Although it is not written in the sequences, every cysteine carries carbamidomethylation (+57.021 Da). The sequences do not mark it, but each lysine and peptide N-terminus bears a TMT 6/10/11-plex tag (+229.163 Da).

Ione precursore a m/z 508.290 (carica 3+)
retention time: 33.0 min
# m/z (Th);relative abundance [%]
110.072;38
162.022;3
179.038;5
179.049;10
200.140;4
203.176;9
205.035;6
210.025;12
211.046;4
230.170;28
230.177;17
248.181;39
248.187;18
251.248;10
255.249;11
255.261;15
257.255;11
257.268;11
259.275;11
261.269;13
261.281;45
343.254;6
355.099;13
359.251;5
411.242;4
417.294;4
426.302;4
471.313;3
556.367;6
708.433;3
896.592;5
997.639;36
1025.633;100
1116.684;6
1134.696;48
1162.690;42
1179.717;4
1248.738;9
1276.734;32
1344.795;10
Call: IQVRLGEHNID
Match probability: 95%
Formula: C63[13C]4H112N19[15N]O20; Theoretical neutral mass: 1521.8466 Da; Explained intensity: 53%; Backbone bonds with an ion: 6 of 10; Precursor neutral mass: 1521.848 Da; Specificity: one end was not made by the enzyme; Order not shown by the fragments: V3-G6, I10-D11
Fragment ions: 343.254 [b1] | 471.313 [b2] | 896.592 [b6] | 1025.633 [b7] | 1162.690 [b8] | 1276.734 [b9] | 997.639 [a7] | 1134.696 [a8] | 1248.738 [a9] | 110.072 [Imm-H] | 230.170 [cleaved tag]

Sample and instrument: Sampled organism(s): Spondylus gaederopus. Recorded for this sample: material: shell powder; extract: intracrystalline proteins, acid-soluble and acid-insoluble matrix combined; treatment: artificial ageing by heating at 110 °C; tmt channels: heating times 0, 1, 2, 4, 8, 16, 24, 48, 96, 240 h plus blank. Enzymatic digestion was performed using trypsin. Run on Q Exactive HF.